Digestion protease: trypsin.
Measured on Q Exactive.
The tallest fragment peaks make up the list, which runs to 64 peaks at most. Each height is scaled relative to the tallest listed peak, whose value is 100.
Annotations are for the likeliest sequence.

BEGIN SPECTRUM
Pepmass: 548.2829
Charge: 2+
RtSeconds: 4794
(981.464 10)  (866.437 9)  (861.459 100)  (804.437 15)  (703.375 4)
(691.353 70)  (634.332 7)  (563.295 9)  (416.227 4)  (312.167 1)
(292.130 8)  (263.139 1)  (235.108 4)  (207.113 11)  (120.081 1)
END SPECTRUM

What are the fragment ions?
416.227,y4
563.295,y5
634.332,y6
691.353,y7
804.437,y8
861.459,y9
235.108,b2
292.130,b3
312.167,y3-NH3
207.113,a2
120.081,immonium F

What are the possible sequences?
1) SFGLGAFSGPR [very high]

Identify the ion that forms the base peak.
The m/z 861.459 peak is y9, meaning the last 9 residues (GLGAFSGPR), charge 1+.